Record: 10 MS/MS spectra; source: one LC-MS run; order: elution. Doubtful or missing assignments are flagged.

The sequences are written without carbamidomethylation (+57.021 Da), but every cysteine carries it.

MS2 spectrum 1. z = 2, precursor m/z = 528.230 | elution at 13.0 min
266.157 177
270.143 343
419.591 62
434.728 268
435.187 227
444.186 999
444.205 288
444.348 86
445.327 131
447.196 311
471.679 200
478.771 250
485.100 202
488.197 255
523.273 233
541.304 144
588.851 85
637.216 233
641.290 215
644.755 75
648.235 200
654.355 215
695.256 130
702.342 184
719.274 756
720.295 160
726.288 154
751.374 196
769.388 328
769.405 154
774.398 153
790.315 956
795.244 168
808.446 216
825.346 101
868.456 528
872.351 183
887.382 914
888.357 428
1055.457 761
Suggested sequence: PAPAATY[Phospho]ER (prob. 0.98)
From protein: Ribonuclease P protein subunit p14 (RPP14, O95059); Residues: 2-10
Marked peaks:
- y4, 648.235
- y5, 719.274
- y6, 790.315
- y7++, 444.186
- y7-H2O++, 435.187
- precursor, 1055.457

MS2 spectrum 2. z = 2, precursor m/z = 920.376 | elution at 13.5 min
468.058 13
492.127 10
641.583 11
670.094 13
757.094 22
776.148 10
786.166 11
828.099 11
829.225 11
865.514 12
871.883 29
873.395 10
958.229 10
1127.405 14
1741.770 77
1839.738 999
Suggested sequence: DSQSAS[Phospho]GEERPPEADGK (prob. 0.20); else DSQS[Phospho]ASGEERPPEADGK (prob. 0.20); else DS[Phospho]QSASGEERPPEADGK (prob. 0.20)
Marked peaks, taking the likeliest candidate:
- b10, 1127.405
- precursor, 1839.738

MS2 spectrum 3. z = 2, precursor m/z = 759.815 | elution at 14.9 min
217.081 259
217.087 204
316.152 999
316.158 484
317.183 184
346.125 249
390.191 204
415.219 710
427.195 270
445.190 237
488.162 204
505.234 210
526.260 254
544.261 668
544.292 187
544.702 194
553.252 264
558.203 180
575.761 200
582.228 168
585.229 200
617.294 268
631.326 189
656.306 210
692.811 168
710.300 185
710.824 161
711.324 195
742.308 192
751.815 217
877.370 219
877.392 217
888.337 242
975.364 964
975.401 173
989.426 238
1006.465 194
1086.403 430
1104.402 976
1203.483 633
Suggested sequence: SEVVESTTES[Phospho]QDK (prob. 0.60); else SEVVESTT[Phospho]ESQDK (prob. 0.20); else SEVVEST[Phospho]TESQDK (prob. 0.15)
From protein: Telomere-associated protein RIF1 (RIF1, Q5UIP0); Residues: 1422-1434
Marked peaks, taking the likeliest candidate:
- y3, 390.191
- y7, 888.337
- y8, 975.364
- y9, 1104.402
- y10, 1203.483
- b2, 217.081
- b3, 316.152
- b4, 415.219
- b5, 544.261
- y8-H3PO4, 877.392
- y9-H2O, 1086.403
- y10-H3PO4++, 553.252
- b5-H2O, 526.260
- precursor-H3PO4++, 710.824
- precursor-H3PO4++ isotope, 711.324

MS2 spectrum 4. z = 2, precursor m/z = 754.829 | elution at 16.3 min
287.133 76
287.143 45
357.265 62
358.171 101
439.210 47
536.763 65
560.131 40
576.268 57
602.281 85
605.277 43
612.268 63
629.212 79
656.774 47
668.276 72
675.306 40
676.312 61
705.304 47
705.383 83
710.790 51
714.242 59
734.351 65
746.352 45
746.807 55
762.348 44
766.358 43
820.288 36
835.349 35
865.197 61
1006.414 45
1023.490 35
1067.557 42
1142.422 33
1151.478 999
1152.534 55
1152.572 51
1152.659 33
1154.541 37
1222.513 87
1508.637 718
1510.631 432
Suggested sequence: TGQAPGYSY[Phospho]TAANK (prob. 0.75); else TGQAPGY[Phospho]SYTAANK (prob. 0.05)
From protein: Cytochrome c (CYCS, P99999); Residues: 41-54
Marked peaks, taking the likeliest candidate:
- y10, 1151.478
- y11, 1222.513
- b3, 287.133
- b4, 358.171
- b7, 675.306
- b8, 762.348
- precursor, 1508.637

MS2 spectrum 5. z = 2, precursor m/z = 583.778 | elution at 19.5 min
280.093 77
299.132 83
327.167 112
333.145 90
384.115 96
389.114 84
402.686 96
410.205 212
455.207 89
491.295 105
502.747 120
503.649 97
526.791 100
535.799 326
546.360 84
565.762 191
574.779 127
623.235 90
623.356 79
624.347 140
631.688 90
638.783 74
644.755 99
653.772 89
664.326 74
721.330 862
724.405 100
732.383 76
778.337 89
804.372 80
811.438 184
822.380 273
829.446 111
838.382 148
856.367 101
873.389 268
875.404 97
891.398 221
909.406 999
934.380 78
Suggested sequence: GSISTPNS[Phospho]PVK (prob. 0.90)
From protein: Tetratricopeptide repeat protein 28 (TTC28, Q96AY4); Residues: 2101-2111
Marked peaks:
- y6, 721.330
- y7, 822.380
- y8, 909.406
- y8++, 455.207
- y6-H3PO4, 623.356
- y7-H3PO4, 724.405
- y7-H2O, 804.372
- y7-H2O++, 402.686
- y8-H3PO4, 811.438
- y8-H2O, 891.398
- y9-H2O++, 502.747
- b4-H2O, 327.167
- precursor-H2O++, 574.779

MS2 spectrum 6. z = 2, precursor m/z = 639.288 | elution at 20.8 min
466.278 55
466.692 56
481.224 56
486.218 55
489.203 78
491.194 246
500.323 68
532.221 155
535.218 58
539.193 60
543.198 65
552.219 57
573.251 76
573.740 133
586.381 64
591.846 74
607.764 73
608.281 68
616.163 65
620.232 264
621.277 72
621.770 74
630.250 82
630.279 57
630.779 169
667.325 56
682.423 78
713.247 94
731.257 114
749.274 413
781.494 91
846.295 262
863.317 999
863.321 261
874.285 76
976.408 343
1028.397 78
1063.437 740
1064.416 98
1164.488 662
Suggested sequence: LTSLNEEY[Phospho]TK (prob. 0.99)
From protein: DNA mismatch repair protein Msh2 (MSH2, P43246); Residues: 556-565
Marked peaks:
- y3, 491.194
- y4, 620.232
- y5, 749.274
- y6, 863.317
- y7, 976.408
- y8, 1063.437
- y8++, 532.221
- y9, 1164.488
- y5-H2O, 731.257
- y6-NH3, 846.295
- y9-H2O++, 573.740
- precursor-H2O++, 630.279
- precursor-NH3++, 630.779
- internal LNEE, 486.218
- internal NEEY[Phospho], 616.163

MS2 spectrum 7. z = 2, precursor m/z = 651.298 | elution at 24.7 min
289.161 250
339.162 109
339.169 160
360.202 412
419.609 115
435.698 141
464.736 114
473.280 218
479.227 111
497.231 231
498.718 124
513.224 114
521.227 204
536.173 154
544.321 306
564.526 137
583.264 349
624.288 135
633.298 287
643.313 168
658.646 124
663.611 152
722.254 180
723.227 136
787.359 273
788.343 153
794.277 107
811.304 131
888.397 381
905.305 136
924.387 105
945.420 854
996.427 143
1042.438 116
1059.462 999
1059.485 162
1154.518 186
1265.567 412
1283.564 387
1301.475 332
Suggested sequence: ELNGTY[Phospho]AIAGGR (prob. 0.99)
From protein: Tyrosine-protein kinase SYK (SYK, P43405); Residues: 69-80
Marked peaks:
- y3, 289.161
- y4, 360.202
- y5, 473.280
- y6, 544.321
- y8, 888.397
- y9, 945.420
- y10, 1059.462
- y8-H2O++, 435.698
- y10-NH3, 1042.438
- y10-H2O++, 521.227
- b3-H2O, 339.169
- b5-H2O, 497.231
- b7-H2O, 811.304
- b8-H2O, 924.387

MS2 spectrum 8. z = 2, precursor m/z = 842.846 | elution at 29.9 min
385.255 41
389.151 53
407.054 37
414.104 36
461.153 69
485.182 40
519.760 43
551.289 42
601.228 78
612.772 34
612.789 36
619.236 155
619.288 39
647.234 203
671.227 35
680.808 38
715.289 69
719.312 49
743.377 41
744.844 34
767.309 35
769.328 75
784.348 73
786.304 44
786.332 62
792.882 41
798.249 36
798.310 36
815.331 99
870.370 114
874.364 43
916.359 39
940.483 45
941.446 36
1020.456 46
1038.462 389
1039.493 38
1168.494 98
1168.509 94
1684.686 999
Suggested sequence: EESDWPASGSSS[Phospho]PLR (prob. 0.55); else EESDWPASGS[Phospho]SSPLR (prob. 0.15); else EESDWPASGSS[Phospho]SPLR (prob. 0.15); else EESDWPAS[Phospho]GSSSPLR (prob. 0.05)
From protein: PHD finger protein 23 (PHF23, Q9BUL5); Residues: 53-67
Marked peaks, taking the likeliest candidate:
- y3, 385.255
- y8, 870.370
- y10, 1038.462
- y11++, 612.772
- b4, 461.153
- b5, 647.234
- b7, 815.331
- y10-H3PO4, 940.483
- y10-H2O, 1020.456
- y14-H2O++, 769.328
- a5, 619.236
- precursor, 1684.686

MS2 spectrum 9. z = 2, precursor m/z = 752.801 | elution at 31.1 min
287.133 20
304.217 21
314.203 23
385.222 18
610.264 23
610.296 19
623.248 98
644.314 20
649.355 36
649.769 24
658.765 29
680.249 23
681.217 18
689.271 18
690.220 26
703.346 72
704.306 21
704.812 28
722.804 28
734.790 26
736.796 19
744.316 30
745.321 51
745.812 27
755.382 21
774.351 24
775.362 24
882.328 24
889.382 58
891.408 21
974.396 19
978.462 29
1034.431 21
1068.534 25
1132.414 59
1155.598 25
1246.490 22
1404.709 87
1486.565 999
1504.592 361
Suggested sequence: QMLY[Phospho]DY[Phospho]VERK (prob. 0.90)
From protein: DNA polymerase delta subunit 3 (POLD3, Q15054); Residues: 39-48
Marked peaks:
- y5, 774.351
- y6, 889.382
- y7, 1132.414
- y8++, 623.248
- y9-NH3++, 680.249
- precursor, 1504.592

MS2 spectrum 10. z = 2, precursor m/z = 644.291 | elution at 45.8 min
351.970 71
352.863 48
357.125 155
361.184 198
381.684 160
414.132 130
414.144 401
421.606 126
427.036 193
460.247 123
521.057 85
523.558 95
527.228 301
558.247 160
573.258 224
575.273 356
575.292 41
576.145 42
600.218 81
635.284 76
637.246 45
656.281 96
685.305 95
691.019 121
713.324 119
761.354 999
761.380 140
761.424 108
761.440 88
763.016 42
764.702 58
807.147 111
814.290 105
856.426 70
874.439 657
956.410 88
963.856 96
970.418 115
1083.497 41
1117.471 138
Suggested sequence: GIY[Phospho]LWDVEGR (prob. 0.99)
From protein: Ornithine aminotransferase, mitochondrial (OAT, P04181); Residues: 67-76
Marked peaks:
- y3, 361.184
- y4, 460.247
- y5, 575.273
- y6, 761.354
- y7, 874.439
- y8, 1117.471
- b3, 414.144
- b4, 527.228
- y5-NH3, 558.247
- y7-H2O, 856.426
- precursor-H2O++, 635.284
- internal IY[Phospho]LW, 656.281

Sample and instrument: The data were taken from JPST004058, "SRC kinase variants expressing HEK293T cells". The sample was obtained from Homo sapiens. The sample: strain: HEK293T; material: cell lysate; extract: TiO2 phosphopeptide enrichment. The enzyme used for digestion was trypsin.